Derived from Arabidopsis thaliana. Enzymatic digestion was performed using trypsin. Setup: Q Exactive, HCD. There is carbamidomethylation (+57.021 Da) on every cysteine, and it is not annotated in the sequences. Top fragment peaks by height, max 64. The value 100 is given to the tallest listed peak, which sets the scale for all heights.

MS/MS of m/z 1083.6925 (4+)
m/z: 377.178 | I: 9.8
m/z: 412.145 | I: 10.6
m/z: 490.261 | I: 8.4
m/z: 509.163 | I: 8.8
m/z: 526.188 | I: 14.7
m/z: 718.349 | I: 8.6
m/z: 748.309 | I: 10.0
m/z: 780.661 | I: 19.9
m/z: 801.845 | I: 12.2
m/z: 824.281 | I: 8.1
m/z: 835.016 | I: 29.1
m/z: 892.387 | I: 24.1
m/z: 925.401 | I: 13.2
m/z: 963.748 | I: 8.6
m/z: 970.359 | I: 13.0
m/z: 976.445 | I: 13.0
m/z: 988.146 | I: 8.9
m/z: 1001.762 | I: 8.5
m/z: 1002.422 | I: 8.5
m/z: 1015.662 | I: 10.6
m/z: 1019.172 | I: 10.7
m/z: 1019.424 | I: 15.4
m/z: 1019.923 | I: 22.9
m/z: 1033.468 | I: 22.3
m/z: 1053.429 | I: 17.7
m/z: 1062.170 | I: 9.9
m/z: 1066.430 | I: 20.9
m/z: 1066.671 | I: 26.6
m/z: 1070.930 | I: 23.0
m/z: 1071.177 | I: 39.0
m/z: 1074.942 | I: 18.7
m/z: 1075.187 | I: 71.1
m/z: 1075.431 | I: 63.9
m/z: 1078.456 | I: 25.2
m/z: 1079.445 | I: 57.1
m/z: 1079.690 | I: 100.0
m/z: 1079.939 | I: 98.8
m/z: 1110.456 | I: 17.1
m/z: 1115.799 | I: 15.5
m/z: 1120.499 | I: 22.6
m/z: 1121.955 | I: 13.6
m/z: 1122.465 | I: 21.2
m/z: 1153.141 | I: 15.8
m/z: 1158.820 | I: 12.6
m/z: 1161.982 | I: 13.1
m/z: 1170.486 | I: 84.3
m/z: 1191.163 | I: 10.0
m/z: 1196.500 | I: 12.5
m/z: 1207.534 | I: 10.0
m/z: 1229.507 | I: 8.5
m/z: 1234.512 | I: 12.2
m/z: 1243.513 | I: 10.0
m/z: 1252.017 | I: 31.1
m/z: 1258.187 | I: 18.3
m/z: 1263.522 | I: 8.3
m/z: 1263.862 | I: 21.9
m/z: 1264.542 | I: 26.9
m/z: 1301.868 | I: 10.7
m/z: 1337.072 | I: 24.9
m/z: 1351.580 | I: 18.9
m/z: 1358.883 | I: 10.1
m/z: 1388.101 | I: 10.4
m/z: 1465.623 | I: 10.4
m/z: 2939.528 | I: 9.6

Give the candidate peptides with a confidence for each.
EEGNNSNNQNNDNNTGIYPHMNEEHNSGSSGGSNNNLDSR (confidence 0.99)

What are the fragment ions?
377.178 (y3); 490.261 (y4); 718.349 (y6); 976.445 (y9); 1033.468 (y10); 1120.499 (y11); 1207.534 (y12); 1264.542 (y13); 1351.580 (y14); 1465.623 (y15); 801.845 (y16(2+)); 1053.429 (y20(2+)); 1121.955 (y21(2+)); 748.309 (y21(3+)); 1170.486 (y22(2+)); 780.661 (y22(3+)); 1252.017 (y23(2+)); 835.016 (y23(3+)); 1337.072 (y25(2+)); 925.401 (y26(3+)); 1115.799 (y31(3+)); 1196.500 (y33(3+)); 1234.512 (y34(3+)); 1263.522 (y35(3+)); 1019.172 (y38(4+)); 1161.982 (y22-17(2+)); 412.145 (b4-18); 526.188 (b5-18); 970.359 (b9-17); 1079.445 (prec-17(4+)); 1019.424 (y38(4+)+i); 1079.690 (prec-17(4+)+i); 1079.939 (prec-17(4+)+2i); 1122.465 (y21(2+)+i); 1263.862 (y35(3+)+i)